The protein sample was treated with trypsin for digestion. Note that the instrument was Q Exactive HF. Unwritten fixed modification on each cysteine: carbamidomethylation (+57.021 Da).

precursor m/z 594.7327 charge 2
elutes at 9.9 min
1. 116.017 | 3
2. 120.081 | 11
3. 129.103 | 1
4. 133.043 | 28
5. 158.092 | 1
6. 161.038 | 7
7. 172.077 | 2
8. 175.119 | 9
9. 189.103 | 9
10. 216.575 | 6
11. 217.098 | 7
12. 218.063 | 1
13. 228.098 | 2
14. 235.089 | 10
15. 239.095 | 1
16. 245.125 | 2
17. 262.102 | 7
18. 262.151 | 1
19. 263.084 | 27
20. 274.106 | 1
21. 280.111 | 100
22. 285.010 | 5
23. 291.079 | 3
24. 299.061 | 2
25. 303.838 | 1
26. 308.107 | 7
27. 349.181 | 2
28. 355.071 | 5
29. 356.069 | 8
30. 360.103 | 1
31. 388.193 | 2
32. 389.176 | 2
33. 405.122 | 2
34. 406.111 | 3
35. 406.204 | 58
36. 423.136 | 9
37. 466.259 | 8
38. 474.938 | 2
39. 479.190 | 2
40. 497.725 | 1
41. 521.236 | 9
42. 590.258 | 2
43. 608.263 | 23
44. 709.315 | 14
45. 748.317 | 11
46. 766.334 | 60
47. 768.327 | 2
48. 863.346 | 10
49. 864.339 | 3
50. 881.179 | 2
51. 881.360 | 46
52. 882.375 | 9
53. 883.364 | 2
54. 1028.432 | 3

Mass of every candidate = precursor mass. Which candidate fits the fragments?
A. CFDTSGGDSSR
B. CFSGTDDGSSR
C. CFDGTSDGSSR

C, i.e. CFDGTSDGSSR.

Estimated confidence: high, 99%
Ion assignments:
a2: 280.111
y8: 766.334
y4: 406.204
y9: 881.360
a1: 133.043
y6: 608.263
y7: 709.315
y8-H2O: 748.317
immonium F: 120.081
y9-H2O: 863.346
y1: 175.119
b3: 423.136
y5: 521.236
b2: 308.107
y10: 1028.432
y9-NH3: 864.339
y4-NH3: 389.176
b3-H2O: 405.122
y2-NH3: 245.125
y4-H2O: 388.193
y6-H2O: 590.258
y3: 349.181
y2: 262.151
y1-NH3: 158.092
internal DGT: 274.106